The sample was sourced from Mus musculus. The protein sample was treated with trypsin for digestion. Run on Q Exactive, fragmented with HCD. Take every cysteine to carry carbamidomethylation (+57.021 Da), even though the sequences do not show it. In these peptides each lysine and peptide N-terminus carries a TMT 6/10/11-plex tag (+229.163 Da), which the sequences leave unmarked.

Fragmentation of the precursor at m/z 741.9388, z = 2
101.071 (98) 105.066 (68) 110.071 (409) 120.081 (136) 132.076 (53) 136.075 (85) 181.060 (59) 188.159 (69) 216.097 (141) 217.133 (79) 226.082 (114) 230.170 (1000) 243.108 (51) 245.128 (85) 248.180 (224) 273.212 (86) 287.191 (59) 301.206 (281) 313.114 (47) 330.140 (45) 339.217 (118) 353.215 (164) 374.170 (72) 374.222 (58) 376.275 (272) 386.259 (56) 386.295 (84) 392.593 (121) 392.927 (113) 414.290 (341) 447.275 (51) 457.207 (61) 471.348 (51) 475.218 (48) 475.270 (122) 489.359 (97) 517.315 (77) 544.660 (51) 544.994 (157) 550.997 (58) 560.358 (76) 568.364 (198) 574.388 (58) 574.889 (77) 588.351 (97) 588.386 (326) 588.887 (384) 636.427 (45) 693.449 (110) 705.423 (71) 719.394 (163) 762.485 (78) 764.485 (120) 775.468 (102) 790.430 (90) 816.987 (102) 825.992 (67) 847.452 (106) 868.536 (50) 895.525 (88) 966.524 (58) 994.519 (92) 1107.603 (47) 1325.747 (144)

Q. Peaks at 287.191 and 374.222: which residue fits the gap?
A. Between the peaks lies a gap of 87.031, matching serine (S), for which the residue mass is 87.032.

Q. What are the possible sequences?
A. GSTLMAGFLK
Estimated confidence: 0.99

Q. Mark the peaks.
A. [(120.081, "imm F"), (230.170, "intact tag"), (287.191, "b(1)"), (374.222, "b(2)"), (376.275, "y(1)"), (447.275, "a(3)"), (471.348, "y(2)-H2O"), (475.270, "b(3)"), (489.359, "y(2)"), (560.358, "a(4)"), (588.351, "b(4)"), (636.427, "y(3)"), (693.449, "y(4)"), (719.394, "b(5)"), (764.485, "y(5)"), (790.430, "b(6)"), (847.452, "b(7)"), (895.525, "y(6)"), (966.524, "a(8)"), (994.519, "b(8)"), (1107.603, "b(9)")]

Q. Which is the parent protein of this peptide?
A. Sodium/myo-inositol cotransporter (Slc5a3, Q9JKZ2), residues 297 to 306.

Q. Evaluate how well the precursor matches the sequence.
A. Error in ppm: -3.5 (calculated m/z 741.9414).

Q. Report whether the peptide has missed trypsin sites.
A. No site was missed.

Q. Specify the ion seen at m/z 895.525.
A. m/z 895.525 is assigned as y(6), that is, the last 6 residues (MAGFLK), charge 1+.